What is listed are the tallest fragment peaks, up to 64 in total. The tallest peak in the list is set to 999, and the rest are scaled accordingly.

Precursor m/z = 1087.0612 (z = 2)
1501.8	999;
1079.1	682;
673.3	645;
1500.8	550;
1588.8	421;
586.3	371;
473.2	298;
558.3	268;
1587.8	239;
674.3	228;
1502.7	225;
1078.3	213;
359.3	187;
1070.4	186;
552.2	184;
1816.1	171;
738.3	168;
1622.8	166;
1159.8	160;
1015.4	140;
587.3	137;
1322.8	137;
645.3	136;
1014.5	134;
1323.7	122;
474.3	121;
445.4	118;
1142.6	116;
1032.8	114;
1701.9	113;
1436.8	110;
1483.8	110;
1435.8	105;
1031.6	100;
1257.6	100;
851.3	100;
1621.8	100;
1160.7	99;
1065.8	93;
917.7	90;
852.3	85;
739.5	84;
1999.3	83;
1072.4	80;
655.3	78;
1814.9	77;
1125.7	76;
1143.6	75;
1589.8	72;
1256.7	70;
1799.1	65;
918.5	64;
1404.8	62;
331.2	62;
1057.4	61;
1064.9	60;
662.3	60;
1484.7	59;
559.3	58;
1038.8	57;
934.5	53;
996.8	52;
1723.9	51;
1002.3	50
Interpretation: (tmt)-ENLSPFNQYLGETYLR
ID confidence: almost certain, 99%
Competing matches: none in contention
PTMs: a TMT 6/10/11-plex tag on the N-terminus; Monoisotopic mass: 2172.1054 Da; Explained intensity: 59%; Neutral mass: 2172.108 Da
Fragment matches: 673.3 (b4), 1500.8 (y12), 586.3 (b3), 473.2 (b2), 558.3 (a3), 1587.8 (y13), 674.3 (b4 iso1), 1078.3 (p-18^2), 359.3 (b1), 552.2 (y4), 738.3 (y6), 1159.8 (b8), 587.3 (b3 iso1), 1322.8 (b9), 645.3 (a4), 1014.5 (y8 or b7-17), 1323.7 (b9 iso1), 474.3 (b2 iso1), 445.4 (a2), 1142.6 (y9), 1436.8 (b10 iso1), 1483.8 (y12-17), 1435.8 (b10), 1031.6 (b7), 851.3 (y7), 1621.8 (b12), 1160.7 (b8 iso1), 917.7 (b6), 739.5 (y6 iso1), 1999.3 (b15), 655.3 (b4-18), 1814.9 (y15), 1125.7 (y9-17), 1143.6 (y9 iso1), 1256.7 (y10), 918.5 (b6 iso1), 331.2 (a1), 1484.7 (y12-17 iso1)

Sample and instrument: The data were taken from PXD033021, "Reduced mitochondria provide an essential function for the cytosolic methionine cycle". Taxon: Paratrimastix pyriformis. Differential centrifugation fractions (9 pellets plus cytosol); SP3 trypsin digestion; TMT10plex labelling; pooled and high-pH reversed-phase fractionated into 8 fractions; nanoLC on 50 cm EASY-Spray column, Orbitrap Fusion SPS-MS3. The sample: material: cells; tmt channels: differential centrifugation subcellular fractions (LOPIT). Digested with trypsin. Mass spectrometer: Orbitrap Fusion. Fragmentation method: CID. The fragment scans are low resolution (about ±0.5 m/z).